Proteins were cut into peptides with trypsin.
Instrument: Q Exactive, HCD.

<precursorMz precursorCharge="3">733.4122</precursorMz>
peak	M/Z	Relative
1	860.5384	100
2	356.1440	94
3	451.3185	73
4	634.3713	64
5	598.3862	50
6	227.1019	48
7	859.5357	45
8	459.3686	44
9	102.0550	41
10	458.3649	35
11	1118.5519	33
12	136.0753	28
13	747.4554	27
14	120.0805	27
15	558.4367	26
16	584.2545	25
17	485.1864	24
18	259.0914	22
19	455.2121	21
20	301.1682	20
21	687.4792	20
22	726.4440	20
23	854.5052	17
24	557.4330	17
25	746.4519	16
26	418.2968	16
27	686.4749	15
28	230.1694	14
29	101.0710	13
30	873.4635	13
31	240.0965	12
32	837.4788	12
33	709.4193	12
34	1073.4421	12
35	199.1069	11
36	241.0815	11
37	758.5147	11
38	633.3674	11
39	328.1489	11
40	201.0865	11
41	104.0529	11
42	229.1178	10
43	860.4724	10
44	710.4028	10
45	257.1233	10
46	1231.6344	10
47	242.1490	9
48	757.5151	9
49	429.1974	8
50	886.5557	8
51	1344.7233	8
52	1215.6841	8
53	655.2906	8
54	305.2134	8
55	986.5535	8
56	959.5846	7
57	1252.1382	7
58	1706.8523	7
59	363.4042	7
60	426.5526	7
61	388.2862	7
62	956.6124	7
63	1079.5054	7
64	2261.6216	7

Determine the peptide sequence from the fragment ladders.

A neutral mass of 2197.215 Da follows from the precursor at m/z 733.4122 with charge 3+.

For the y series, read from the C-terminus and start from water plus a proton (19.018):
y1 451.3185: +432.3007 = K(+304.21)
y2 598.3862: +147.0677 = F
y3 726.4440: +128.0578 = Q
y4 854.5052: +128.0612 = Q
From the last y ion up to MH+: 1343.72 = an unassigned stretch

Series: b; read from: N-terminus; start: a proton (1.007):
b1 418.2968: +417.2895 = L/I with the terminal +304.21
b3 634.3713: +216.0745 = tentatively D + T, or E + S, order unknown
b5 860.4724: +226.1011 = tentatively E + P, order unknown
b7 1118.5519: +258.0795 = a gap consistent with E + E
b8 1231.6344: +113.0825 = L/I
b9 1344.7233: +113.0889 = L/I

Together the steps give (+304.21)-L(216.0745 Da)(226.1011 Da)(258.0795 Da)LLQQFK(+304.21), with each open stretch written as its mass. Each L may be isoleucine.

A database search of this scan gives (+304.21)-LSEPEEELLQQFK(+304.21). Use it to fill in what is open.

SE weighs 216.075, for the gap of 216.0745.
PE weighs 226.095, for the gap of 226.1011.
EE weighs 258.085, for the gap of 258.0795.
The whole peptide comes to 2197.213 Da, against 2197.215 measured.

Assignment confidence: confident, 99%
Marked peaks: 356.14 = int(EPE), 451.32 = y1, 634.37 = b3, 598.39 = y2, 102.06 = immonium E, 1118.55 = b7, 120.08 = immonium F, 485.19 = int(EPEE), 726.44 = y3, 854.51 = y4, 418.30 = b1, 101.07 = immonium Q, 837.48 = y4-NH3, 709.42 = y3-NH3, 860.47 = b5, 1231.63 = b8, 1344.72 = b9, 305.21 = intact tag